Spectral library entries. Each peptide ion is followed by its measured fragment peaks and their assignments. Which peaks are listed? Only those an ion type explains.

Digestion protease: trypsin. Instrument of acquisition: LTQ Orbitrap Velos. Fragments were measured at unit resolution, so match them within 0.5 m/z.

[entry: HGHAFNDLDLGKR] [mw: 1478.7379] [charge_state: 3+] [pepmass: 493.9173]
175.3[193] [y1]|195.2[141] [b2]|
237.3[122] [y4²⁺]|314.2[147] [b3-H2O]|
351.3[279] [y6²⁺]|360.3[313] [y3]|
390.3[999] [b7²⁺]|403.2[150] [b4]|
446.7[171] [b8²⁺]|473.4[546] [y4]|
504.4[322] [b9²⁺]|539.5[110] [y9²⁺]|
550.3[146] [b5]|588.4[757] [y5]|
643.5[666] [y11²⁺]|672.0[405] [y12²⁺]|
701.5[171] [y6]|779.3[261] [b7]|
780.3[131] [b7+i]
Certainty: 99%

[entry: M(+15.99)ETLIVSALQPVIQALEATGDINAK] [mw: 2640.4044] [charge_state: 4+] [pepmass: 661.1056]
445.3[96] [y4]|487.9[741] [b9²⁺]|
560.3[151] [y5]|617.4[826] [y6]|
618.4[410] [y6+i]|672.3[85] [y13²⁺]|
703.4[324] [b6]|704.3[129] [b6+i]|
706.6[65] [b13²⁺]|718.4[284] [y7]|
719.3[117] [y7+i]|761.6[953] [b14-H2O²⁺ or y15-H2O²⁺]|
770.6[999] [y15²⁺ or b14²⁺]|789.4[215] [y8]|
834.7[301] [y16²⁺]|843.4[177] [b8-H2O]|
861.5[506] [b8]|1102.5[123] [y11 or b10]
Certainty: 99%

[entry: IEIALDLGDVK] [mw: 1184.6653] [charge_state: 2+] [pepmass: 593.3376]
215.2[164] [a2]|243.1[393] [b2]|
356.3[160] [b3]|361.3[113] [y3]|
399.3[153] [a4]|418.3[212] [y4]|
427.3[192] [b4]|540.4[172] [b5]|
584.1[422] [parent-H2O²⁺]|646.4[361] [y6]|
647.3[101] [y6+i]|759.5[461] [y7]|
760.4[131] [y7+i]|825.5[109] [b8]|
830.5[579] [y8]|831.5[220] [y8+i]|
943.5[999] [y9]|944.5[331] [y9+i]
Certainty: 99%

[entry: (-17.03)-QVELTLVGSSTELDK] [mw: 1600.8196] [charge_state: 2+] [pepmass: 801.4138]
357.3[74] [y3-H2O]|375.2[70] [y3]|
453.4[49] [b4]|504.3[108] [y4]|
536.4[107] [b5-H2O]|554.4[124] [b5]|
555.4[54] [b5+i]|605.4[110] [y5]|
606.4[46] [y5+i]|649.4[394] [b6-H2O]|
667.4[251] [b6]|668.4[72] [b6+i]|
748.5[44] [b7-H2O]|766.5[854] [b7]|
767.4[326] [b7+i]|779.5[263] [y7]|
780.5[108] [y7+i]|818.5[112] [y8-H2O]|
819.5[39] [y8-H2O+i]|823.5[168] [b8]|
824.5[85] [b8+i]|836.4[999] [y8]|
837.4[330] [y8+i]|910.5[128] [b9]|
911.5[55] [b9+i]|917.5[64] [y9-H2O]|
935.5[358] [y9]|936.5[109] [y9+i]|
979.5[62] [b10-H2O]|1030.7[39] [y10-H2O]|
1048.6[126] [y10]|1049.7[76] [y10+i]|
1080.6[76] [b11-H2O]|1149.7[62] [y11]|
1150.7[45] [y11+i]|1209.6[41] [b12-H2O]|
1210.6[50] [b12-NH3]|1340.8[75] [b13]|
1341.8[70] [b13+i]|1455.8[44] [b14]
Certainty: 99%